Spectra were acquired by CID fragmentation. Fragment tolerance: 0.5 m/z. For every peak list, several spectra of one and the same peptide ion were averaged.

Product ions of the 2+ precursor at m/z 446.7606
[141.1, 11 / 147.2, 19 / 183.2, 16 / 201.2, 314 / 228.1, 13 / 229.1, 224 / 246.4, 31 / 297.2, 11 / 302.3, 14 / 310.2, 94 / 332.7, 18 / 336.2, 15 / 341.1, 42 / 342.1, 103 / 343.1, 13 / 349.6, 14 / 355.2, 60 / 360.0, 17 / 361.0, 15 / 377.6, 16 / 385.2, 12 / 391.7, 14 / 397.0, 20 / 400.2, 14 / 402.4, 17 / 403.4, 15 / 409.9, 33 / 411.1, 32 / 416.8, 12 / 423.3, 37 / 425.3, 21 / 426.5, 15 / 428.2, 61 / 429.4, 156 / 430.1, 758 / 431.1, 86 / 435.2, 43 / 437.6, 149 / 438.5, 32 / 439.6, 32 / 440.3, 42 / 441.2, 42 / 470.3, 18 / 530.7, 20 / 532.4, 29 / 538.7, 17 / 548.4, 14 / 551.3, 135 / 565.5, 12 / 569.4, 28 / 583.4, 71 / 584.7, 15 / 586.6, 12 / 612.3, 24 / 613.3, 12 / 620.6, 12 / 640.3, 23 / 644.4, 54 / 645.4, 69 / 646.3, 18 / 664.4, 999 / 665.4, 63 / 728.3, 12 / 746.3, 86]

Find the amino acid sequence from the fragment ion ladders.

The precursor ion (m/z 446.7606, charge 2+) has a neutral mass of 891.507 Da.

The y ions, taken from the C-terminus, build up from water plus a proton (19.018):
y2 310.2: +291.2 = possibly K/Q + Y (order not shown)
y3 423.3: +113.1 = L/I
y4 551.3: +128.0 = K/Q
y5 664.4: +113.1 = L/I
Taking the last y ion from MH+ leaves 228.1 = possibly D + L/I, or E + V, or M + P, or N + N (order not shown)

Starting from a proton (1.007), the b series reads from the N-terminus:
b2 229.1: +228.1 = possibly D + L/I, or E + V, or M + P, or N + N (order not shown)
b3 342.1: +113.0 = L/I
b5 583.4: +241.3 = possibly K/Q + L/I (order not shown)
b6 746.3: +162.9 = Y
Step from the final b ion to the whole peptide (MH+ - H2O): 128.2 = K/Q

Putting the steps together: [gap 228.1]L(K/Q)LY(K/Q). This is not a full sequence. Mass does not tell L from I, so L stands for either.

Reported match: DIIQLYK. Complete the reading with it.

228.1: DI, 228.111 by calculation
Total: 891.507 Da calculated, 891.507 Da from the precursor.

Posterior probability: 98%
Ion assignments: 310.2 y2, 423.3 y3, 551.3 y4, 664.4 y5, 229.1 b2, 342.1 b3, 583.4 b5, 746.3 b6, 201.2 a2, 437.6 p-H2O^2, 665.4 y5+i